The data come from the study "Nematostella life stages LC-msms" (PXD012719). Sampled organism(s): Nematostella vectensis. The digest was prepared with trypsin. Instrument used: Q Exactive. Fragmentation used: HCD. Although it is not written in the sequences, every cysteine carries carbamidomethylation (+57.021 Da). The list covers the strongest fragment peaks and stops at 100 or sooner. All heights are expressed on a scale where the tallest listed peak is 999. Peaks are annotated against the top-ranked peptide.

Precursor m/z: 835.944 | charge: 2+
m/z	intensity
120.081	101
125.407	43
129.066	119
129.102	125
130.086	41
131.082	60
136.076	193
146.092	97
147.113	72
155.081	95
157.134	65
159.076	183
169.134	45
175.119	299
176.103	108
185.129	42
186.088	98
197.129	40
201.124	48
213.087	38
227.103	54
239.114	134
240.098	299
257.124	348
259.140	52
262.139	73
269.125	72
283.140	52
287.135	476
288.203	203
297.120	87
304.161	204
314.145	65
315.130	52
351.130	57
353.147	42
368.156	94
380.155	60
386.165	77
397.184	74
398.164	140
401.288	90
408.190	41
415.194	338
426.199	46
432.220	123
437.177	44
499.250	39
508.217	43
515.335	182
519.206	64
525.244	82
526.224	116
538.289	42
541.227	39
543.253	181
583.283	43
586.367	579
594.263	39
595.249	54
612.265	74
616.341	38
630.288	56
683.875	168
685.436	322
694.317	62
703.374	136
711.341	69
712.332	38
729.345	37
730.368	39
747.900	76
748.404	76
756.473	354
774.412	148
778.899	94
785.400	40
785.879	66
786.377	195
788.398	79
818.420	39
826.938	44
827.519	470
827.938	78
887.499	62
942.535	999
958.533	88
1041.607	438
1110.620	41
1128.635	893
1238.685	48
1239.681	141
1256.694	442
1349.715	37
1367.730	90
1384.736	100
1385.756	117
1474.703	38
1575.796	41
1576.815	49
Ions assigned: 175.12: y1; 288.20: y2; 401.29: y3; 515.34: y4; 586.37: y5; 685.44: y6; 756.47: y7; 942.54: y9; 1041.61: y10; 1128.64: y11; 1256.69: y12; 159.08: b2; 287.14: b3; 415.19: b4; 543.25: b5; 630.29: b6; 1110.62: y11-H2O; 1238.69: y12-H2O; 1239.68: y12-NH3; 1367.73: y13-NH3; 683.88: y13-H2O++; 747.90: y14-H2O++; 748.40: y14-NH3++; 269.13: b3-H2O; 397.18: b4-H2O; 398.16: b4-NH3; 525.24: b5-H2O; 526.22: b5-NH3; 711.34: b7-H2O; 712.33: b7-NH3; 131.08: a2; 259.14: a3; 826.94: parent-H2O++; 186.09: int GQ; 257.12: int QQ; 314.15: int GQQ
Best candidate: TGQQQSVDAAVANILR
How sure: very strong
Modifications: none
Monoisotopic mass: 1669.8747 Da
Share of listed intensity explained: 60%
Cleavages seen: 13 of 15
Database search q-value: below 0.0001
Source protein: Arsenite methyltransferase (NEMVEDRAFT_v1g98842, A7RZM6)
Precursor neutral mass: 1669.873 Da
Order not shown by the fragments: T1-G2, D8-A9